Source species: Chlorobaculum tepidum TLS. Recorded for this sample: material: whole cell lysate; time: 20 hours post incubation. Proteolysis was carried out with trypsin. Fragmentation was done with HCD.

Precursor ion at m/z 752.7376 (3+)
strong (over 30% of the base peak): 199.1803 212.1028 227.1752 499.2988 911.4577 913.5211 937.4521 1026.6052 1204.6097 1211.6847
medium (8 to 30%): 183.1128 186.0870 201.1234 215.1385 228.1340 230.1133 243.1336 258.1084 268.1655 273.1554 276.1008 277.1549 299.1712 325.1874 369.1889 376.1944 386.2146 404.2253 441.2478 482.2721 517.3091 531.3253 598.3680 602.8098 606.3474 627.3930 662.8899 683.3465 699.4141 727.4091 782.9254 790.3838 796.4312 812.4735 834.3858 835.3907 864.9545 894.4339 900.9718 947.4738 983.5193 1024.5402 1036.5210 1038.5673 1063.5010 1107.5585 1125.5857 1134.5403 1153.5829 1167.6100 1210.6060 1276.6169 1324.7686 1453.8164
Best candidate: LLETAM[+15.9949]QELGQITGQKPQVR, probability 99%
Modifications: oxidation on M6
Elemental formula: C96H166N28O32S
Calculated monoisotopic mass: 2255.1944 Da
Mass error: -1.5 ppm
Intensity explained: 35%
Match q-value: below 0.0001
Protein match: Large ribosomal subunit protein uL5 (rplE, Q8KAI4)
Location: 50-69
Taxon: Chlorobaculum tepidum
Precursor neutral mass: 2255.191 Da
Residues the ladder does not order: E3-A5, M6-Q7, G10-Q11, G14-Q15, P17-R20
Ion assignments: y4 (499.2988), a2 (199.1803), y8 (913.5211), y11 (1211.6847), y9 (1026.6052), b2 (227.1752), y7 (812.4735), y12 (1324.7686), int. LGQ (299.1712), y15^2 (864.9545), y5 (627.3930), y14-NH3^2 (782.9254), y4-NH3 (482.2721), y11^2 (606.3474), int. PQV (325.1874), y13^2 (727.4091), y13 (1453.8164), y12^2 (662.8899)
Probable second peptide in the scan: ATGAPAVFWLDSNR [z=2] - b3 (230.1133), y3 (376.1944), y6 (790.3838), y7 (937.4521), y8 (1036.5210), y9 (1107.5585), y10 (1204.6097)